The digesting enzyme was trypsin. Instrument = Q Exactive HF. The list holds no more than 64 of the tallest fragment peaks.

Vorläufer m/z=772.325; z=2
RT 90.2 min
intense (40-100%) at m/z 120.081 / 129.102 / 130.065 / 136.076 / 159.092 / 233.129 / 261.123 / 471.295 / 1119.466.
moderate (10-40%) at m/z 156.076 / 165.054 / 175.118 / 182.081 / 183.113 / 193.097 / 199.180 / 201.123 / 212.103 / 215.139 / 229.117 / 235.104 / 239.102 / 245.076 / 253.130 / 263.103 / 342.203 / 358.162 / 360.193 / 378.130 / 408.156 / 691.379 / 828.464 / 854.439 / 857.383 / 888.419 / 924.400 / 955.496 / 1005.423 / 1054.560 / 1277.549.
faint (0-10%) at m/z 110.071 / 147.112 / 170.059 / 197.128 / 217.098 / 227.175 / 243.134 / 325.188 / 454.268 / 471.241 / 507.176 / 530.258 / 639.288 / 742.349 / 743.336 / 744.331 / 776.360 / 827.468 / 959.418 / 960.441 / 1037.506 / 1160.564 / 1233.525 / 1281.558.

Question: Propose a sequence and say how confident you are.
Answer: FDDEIRNDNWGY
How sure: very strong

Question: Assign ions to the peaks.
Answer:
y1 +Y	182.08
y2 +G	239.10
y7	924.40
y10 +DEI	1281.56
b2 +FD	263.10
b3 +D	378.13
b4 +E	507.18
b6 +IR	776.36
b8 +ND	1005.42
b9 +N	1119.47
a2	235.10
int. DEI	358.16
Imm-F	120.08
Imm-Y	136.08
Imm-W	159.09
Likely co-fragmented peptide: VEPYVTYGYPNLK (2+, m/z 771.89): y1 147.11, b2 229.12, y4 471.30, y6 691.38, y7 854.44, y8 955.50, y9 1054.56